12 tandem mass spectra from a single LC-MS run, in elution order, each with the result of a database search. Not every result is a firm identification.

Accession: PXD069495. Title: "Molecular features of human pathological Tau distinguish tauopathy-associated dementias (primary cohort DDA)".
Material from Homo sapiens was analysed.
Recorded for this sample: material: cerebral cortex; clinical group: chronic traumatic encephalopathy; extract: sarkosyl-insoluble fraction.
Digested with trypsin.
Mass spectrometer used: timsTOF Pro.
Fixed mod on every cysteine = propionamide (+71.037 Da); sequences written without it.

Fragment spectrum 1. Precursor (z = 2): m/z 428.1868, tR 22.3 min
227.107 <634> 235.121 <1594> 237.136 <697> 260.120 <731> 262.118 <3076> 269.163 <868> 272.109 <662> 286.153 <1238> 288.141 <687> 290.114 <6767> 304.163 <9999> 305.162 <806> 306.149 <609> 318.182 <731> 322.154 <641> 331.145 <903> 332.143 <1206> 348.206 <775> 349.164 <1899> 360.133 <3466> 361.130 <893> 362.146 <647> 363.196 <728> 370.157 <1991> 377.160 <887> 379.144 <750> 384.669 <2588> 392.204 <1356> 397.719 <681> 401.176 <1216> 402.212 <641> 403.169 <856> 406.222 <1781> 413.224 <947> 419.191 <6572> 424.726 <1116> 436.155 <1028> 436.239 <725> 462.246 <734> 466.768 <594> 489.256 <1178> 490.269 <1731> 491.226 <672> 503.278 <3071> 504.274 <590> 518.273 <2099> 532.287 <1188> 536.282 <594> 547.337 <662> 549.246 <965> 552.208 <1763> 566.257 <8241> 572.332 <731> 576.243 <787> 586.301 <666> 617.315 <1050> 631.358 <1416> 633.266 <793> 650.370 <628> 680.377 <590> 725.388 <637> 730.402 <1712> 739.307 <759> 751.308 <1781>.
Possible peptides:
#1 S[-18.0106]GYFDER, 0.70
Peak annotations: 262.118 -> a3+; 286.153 -> y2-H2O+; 290.114 -> b3+; 304.163 -> y2+; 384.669 -> y6-H2O++; 401.176 -> y3-H2O+; 419.191 -> y3+; 552.208 -> b5+; 566.257 -> y4+

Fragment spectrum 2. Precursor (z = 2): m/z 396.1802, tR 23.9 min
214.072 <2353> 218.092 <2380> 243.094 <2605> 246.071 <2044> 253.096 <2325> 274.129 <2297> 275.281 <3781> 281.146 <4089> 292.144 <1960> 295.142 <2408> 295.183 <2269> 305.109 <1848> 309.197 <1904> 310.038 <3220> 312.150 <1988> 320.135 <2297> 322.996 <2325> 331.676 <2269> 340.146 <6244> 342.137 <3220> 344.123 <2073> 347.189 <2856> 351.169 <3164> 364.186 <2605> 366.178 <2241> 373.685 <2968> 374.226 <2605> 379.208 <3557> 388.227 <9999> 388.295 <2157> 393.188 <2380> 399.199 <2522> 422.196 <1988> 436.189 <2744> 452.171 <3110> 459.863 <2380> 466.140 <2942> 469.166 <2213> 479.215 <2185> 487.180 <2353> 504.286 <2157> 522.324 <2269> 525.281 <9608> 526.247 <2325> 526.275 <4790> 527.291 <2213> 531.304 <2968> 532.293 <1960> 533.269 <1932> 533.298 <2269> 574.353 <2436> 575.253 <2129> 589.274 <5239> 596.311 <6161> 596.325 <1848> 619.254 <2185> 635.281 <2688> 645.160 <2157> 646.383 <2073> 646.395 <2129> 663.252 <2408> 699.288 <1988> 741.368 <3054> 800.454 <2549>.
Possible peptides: no peptide assigned

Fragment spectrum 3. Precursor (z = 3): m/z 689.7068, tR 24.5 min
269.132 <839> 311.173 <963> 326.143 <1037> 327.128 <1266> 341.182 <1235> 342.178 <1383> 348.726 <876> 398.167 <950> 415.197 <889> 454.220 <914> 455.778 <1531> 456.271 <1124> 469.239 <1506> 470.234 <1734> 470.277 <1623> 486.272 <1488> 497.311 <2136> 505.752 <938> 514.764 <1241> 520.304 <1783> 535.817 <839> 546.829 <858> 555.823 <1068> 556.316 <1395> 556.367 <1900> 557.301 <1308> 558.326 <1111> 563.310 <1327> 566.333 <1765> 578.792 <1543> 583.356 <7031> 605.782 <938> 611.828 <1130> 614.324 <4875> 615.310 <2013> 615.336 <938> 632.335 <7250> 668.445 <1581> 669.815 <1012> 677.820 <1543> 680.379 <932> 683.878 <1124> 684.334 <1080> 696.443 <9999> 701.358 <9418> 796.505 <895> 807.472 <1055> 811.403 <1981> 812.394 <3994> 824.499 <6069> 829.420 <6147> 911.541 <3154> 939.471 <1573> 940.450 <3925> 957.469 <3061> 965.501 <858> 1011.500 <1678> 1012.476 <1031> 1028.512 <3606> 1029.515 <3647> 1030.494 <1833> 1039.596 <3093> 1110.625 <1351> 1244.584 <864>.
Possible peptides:
#1 KAAAQLLQSQAQQSGAQQT[-18.0106]K, 0.85
Peak annotations: 341.182 -> y3-NH3+; 342.178 -> y7-H2O++; 348.726 -> b7++; 415.197 -> int(QSQA); 456.271 -> b9++; 469.239 -> y4-NH3+; 470.234 -> y9-H2O++; 470.277 -> b5+; 486.272 -> y4+; 505.752 -> y10-H2O++; 514.764 -> y10++; 520.304 -> b10++; 555.823 -> b11++; 557.301 -> y5+; 566.333 -> b6-NH3+; 578.792 -> y11++; 583.356 -> b6+; 614.324 -> y6+; 668.445 -> a7+; 677.820 -> y13-NH3++; 683.878 -> b13++; 684.334 -> y7-NH3+; 696.443 -> b7+; 701.358 -> y7+; 796.505 -> a8+; 807.472 -> b8-NH3+; 811.403 -> y8-H2O+; 812.394 -> y8-NH3+; 824.499 -> b8+; 829.420 -> y8+; 911.541 -> b9+; 939.471 -> y9-H2O+; 940.450 -> y9-NH3+; 957.469 -> y9+; 1011.500 -> y10-NH3+; 1028.512 -> y10+; 1029.515 -> y10+ 13C; 1039.596 -> b10+; 1110.625 -> b11+

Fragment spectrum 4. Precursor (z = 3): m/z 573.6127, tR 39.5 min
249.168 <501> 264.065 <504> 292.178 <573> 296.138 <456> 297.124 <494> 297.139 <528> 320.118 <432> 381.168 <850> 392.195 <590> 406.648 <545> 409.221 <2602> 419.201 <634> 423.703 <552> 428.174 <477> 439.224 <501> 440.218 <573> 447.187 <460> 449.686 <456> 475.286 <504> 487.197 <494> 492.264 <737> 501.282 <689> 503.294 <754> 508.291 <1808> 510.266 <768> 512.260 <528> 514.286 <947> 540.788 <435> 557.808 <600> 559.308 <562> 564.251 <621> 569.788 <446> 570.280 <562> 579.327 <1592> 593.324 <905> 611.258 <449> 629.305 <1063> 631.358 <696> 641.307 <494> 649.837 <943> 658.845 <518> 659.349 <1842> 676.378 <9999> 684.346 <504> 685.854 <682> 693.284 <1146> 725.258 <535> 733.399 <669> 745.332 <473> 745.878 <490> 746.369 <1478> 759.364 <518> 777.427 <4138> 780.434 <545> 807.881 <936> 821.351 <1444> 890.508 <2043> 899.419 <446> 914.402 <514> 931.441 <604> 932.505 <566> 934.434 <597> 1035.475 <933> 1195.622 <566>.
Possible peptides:
#1 NNCMASHLTPAVYAR, 0.99
Peak annotations: 296.138 -> int(ASH); 392.195 -> y3-NH3+; 406.648 -> b7-NH3++; 409.221 -> y3+; 508.291 -> y4+; 514.286 -> y9++; 557.808 -> y10++; 579.327 -> y5+; 593.324 -> y11++; 649.837 -> y12-H2O++; 658.845 -> y12++; 659.349 -> y6-NH3+; 676.378 -> y6+; 777.427 -> y7+; 890.508 -> y8+

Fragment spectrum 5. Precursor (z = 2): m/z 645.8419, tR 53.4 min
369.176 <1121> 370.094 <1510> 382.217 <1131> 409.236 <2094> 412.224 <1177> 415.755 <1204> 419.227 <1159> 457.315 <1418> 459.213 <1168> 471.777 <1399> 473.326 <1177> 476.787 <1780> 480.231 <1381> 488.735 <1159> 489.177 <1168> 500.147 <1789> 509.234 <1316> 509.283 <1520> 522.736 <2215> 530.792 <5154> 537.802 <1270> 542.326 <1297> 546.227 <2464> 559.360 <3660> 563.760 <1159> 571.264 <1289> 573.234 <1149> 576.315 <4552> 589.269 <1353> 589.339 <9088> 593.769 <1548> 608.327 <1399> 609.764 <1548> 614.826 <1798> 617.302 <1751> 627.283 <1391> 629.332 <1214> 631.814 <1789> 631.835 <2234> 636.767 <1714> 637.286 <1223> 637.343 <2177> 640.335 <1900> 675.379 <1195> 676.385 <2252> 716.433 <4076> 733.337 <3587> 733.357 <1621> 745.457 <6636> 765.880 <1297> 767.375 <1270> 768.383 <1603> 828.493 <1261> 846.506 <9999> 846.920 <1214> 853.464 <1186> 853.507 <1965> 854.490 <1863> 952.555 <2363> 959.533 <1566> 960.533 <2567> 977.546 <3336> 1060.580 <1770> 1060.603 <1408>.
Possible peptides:
#1 TET[-18.0106]MTVSSLAIR, 0.30
Peak annotations: 530.792 -> y10++; 542.326 -> y5-NH3+; 546.227 -> b5+; 559.360 -> y5+; 627.283 -> b6-H2O+; 745.457 -> y7+; 828.493 -> y8-H2O+; 846.506 -> y8+; 959.533 -> y9-H2O+; 960.533 -> y9-NH3+; 977.546 -> y9+; 1060.580 -> y10+

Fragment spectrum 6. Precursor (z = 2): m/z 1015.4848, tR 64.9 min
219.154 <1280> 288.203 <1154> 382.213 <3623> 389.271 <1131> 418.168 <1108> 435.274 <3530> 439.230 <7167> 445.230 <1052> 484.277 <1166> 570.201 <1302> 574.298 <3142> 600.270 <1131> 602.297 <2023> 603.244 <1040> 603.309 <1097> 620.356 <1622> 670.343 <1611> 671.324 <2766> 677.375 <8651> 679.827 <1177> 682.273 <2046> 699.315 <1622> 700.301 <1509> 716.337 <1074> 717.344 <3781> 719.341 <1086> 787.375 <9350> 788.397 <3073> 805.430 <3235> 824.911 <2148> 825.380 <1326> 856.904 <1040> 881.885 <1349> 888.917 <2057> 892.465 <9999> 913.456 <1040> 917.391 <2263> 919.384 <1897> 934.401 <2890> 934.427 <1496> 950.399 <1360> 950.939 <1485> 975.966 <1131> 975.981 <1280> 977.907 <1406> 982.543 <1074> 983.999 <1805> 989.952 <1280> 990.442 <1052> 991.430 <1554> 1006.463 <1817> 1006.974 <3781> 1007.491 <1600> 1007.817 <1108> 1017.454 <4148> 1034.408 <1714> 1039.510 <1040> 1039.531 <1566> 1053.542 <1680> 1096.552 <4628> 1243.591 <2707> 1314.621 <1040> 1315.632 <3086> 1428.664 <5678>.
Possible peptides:
#1 [+27.9949]-LQQGYNAMGFSQGGQFLR, 0.40
Peak annotations: 288.203 -> y2+; 435.274 -> y3+; 600.270 -> b5-H2O+; 620.356 -> y5+; 677.375 -> y6+; 788.397 -> y7-NH3+; 805.430 -> y7+; 892.465 -> y8+; 917.391 -> b8-NH3+; 934.401 -> b8+; 991.430 -> b9+; 1006.974 -> prec-NH3++; 1039.531 -> y9+; 1096.552 -> y10+

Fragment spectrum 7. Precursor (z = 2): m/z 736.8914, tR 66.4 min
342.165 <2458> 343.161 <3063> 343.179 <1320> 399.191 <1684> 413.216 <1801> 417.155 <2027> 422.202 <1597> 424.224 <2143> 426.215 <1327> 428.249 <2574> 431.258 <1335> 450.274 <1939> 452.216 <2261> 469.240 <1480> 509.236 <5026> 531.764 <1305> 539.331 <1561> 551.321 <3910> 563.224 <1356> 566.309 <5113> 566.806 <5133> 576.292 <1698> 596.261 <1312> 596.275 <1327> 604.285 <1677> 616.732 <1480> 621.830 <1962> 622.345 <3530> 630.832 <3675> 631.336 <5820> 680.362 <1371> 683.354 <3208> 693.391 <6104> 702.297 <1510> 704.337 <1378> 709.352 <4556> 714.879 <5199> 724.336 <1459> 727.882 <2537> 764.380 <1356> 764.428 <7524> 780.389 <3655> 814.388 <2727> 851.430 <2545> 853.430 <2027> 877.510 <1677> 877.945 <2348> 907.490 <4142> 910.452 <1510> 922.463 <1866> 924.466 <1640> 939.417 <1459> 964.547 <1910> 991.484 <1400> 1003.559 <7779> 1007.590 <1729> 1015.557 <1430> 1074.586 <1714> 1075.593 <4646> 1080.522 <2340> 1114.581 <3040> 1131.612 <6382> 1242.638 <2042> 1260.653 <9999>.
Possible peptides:
#1 EPPVKANGLPAGPEP, 0.35
Peak annotations: 342.165 -> y3+; 399.191 -> y4+; 452.216 -> y5-H2O+; 551.321 -> b5+; 566.309 -> b12++; 566.806 -> y12-NH3++; 622.345 -> b6+; 680.362 -> y7+; 727.882 -> prec-H2O++; 851.430 -> y9+; 922.463 -> y10+; 1003.559 -> b10+; 1074.586 -> b11+; 1114.581 -> b12-NH3+; 1131.612 -> b12+

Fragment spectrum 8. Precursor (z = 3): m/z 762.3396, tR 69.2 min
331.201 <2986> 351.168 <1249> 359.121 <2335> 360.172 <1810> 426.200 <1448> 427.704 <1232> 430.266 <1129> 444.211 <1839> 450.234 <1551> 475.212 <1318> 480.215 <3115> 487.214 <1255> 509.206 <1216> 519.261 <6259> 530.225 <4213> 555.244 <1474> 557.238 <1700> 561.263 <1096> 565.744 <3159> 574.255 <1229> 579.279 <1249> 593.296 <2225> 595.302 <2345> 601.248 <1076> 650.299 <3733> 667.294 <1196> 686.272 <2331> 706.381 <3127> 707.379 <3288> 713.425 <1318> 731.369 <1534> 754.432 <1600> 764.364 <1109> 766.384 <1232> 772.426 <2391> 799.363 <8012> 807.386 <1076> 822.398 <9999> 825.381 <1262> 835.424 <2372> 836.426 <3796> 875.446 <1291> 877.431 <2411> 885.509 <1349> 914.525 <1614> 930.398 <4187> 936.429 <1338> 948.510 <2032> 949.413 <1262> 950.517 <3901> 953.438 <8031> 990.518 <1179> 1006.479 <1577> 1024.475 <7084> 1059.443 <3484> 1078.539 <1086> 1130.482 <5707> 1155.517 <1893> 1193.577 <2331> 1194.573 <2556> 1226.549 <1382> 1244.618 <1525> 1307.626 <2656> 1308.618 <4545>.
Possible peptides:
#1 ASSHSTDLMEAMAMGSVEAS[-18.0106]YK, 0.35
Peak annotations: 450.234 -> y4+; 530.225 -> b10++; 561.263 -> y5-H2O+; 565.744 -> b11++; 579.279 -> y5+; 686.272 -> b7+; 799.363 -> b8+; 822.398 -> y8+; 930.398 -> b9+; 953.438 -> y9+; 1024.475 -> y10+; 1059.443 -> b10+; 1130.482 -> b11+; 1155.517 -> y11+; 1226.549 -> y12+

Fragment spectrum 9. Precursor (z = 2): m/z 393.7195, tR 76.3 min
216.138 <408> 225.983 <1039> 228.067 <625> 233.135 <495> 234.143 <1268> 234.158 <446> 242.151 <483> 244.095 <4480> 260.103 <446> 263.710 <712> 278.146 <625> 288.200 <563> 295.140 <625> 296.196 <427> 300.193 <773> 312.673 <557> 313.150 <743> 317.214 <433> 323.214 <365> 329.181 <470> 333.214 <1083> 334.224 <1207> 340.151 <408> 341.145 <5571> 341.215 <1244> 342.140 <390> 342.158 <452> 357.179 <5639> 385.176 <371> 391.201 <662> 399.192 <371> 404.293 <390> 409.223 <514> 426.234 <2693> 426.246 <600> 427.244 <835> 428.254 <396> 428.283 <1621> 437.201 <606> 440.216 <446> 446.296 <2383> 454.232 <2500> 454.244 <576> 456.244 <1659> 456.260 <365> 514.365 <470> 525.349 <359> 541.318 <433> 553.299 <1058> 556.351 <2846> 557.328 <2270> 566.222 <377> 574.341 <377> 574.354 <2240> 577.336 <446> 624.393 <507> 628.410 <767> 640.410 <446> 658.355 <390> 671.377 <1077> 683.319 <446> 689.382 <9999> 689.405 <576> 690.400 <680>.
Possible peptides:
#1 PDQLVSK, 0.98
Peak annotations: 216.138 -> y2-H2O+; 234.143 -> y2+; 242.151 -> int(QL); 300.193 -> int(LVS); 313.150 -> a3+; 333.214 -> y3+; 341.145 -> b3+; 341.215 -> int(QLV); 357.179 -> int(DQL); 426.234 -> a4+; 428.283 -> y4-H2O+; 437.201 -> b4-NH3+; 446.296 -> y4+; 454.232 -> b4+; 456.244 -> int(DQLV); 553.299 -> b5+; 556.351 -> y5-H2O+; 557.328 -> y5-NH3+; 574.354 -> y5+; 671.377 -> y6-H2O+; 689.382 -> y6+

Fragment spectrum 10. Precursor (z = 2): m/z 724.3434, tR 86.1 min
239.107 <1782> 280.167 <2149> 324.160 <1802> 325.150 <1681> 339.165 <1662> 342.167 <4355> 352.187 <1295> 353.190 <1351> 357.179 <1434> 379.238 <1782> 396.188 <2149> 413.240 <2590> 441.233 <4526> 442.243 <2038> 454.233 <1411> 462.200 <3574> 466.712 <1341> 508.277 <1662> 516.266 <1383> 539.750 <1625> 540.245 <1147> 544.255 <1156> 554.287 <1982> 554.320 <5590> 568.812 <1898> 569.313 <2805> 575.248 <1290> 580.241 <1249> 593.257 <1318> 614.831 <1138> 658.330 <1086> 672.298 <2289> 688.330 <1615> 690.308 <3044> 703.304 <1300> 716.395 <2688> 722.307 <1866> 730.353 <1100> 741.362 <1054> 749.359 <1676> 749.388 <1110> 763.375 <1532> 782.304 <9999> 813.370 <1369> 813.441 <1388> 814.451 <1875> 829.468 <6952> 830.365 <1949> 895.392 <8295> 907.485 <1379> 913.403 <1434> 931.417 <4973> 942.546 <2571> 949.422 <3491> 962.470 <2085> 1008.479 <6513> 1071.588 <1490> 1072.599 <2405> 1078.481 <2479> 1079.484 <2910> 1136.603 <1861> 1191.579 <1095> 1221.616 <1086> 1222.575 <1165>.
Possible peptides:
#1 EVQGFESATFLGY, 0.90
Peak annotations: 239.107 -> y2+; 339.165 -> b3-H2O+; 352.187 -> y3+; 357.179 -> b3+; 396.188 -> b4-H2O+; 462.200 -> int(QGFE); 672.298 -> b6-H2O+; 690.308 -> b6+; 830.365 -> b8-H2O+; 931.417 -> b9-H2O+; 949.422 -> b9+; 1078.481 -> b10-H2O+; 1079.484 -> b10-NH3+; 1191.579 -> b11-H2O+

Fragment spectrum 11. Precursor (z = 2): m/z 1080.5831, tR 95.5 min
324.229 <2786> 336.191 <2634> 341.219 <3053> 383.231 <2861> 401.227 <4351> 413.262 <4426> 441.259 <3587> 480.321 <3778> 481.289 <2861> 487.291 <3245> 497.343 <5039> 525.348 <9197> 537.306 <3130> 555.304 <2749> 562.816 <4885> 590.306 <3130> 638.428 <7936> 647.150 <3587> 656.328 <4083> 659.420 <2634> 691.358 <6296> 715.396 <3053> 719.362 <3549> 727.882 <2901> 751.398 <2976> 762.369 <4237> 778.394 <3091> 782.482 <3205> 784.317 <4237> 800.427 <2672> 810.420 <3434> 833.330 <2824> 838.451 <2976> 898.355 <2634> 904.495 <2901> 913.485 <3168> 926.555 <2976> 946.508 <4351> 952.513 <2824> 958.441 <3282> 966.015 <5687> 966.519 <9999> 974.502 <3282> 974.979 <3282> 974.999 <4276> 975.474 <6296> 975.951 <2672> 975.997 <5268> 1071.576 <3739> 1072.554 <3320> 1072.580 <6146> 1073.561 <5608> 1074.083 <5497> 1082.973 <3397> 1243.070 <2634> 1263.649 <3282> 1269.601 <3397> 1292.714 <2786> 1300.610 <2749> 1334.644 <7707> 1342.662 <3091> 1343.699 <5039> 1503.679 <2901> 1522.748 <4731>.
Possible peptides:
#1 GPGREAPPLPTVARTEEAVGR, 0.30
#2 VLAQLLGMVCDVRPQVHPN, 0.15
Another sequence also explains some of the peaks.
Peak annotations, assuming the first: 966.015 -> y18-H2O++; 966.519 -> y18-NH3++; 1071.576 -> prec-H2O++; 1073.561 -> b11+

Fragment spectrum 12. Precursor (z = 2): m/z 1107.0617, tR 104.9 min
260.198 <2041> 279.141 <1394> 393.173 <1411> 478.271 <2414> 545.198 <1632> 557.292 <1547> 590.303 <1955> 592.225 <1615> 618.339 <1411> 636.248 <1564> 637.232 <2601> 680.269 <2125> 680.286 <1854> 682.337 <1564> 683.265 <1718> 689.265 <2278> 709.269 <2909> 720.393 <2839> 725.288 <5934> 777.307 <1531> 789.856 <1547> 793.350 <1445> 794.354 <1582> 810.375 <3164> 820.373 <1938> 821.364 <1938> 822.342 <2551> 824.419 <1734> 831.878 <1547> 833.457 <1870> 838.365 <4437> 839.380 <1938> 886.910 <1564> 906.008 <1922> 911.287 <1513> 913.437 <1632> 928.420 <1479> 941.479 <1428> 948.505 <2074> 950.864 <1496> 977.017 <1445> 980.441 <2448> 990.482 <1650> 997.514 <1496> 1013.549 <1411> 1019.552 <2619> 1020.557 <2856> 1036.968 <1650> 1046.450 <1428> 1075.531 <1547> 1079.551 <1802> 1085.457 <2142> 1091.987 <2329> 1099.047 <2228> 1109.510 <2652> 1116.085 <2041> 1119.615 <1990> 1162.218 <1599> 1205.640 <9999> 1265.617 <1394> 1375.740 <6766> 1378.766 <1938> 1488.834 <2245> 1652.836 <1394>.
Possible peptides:
#1 GYTNW[+31.9898]AIGLSVADLIESMLK, 0.35
Peak annotations: 260.198 -> y2+; 478.271 -> y4+; 636.248 -> b5-H2O+; 637.232 -> b5-NH3+; 720.393 -> y6+; 725.288 -> b6+; 810.375 -> a7+; 820.373 -> b7-H2O+; 838.365 -> b7+; 948.505 -> y8+; 990.482 -> b9-H2O+; 1019.552 -> y9+; 1020.557 -> y9+ 13C; 1205.640 -> y11+; 1265.617 -> b12+; 1375.740 -> y13+; 1488.834 -> y14+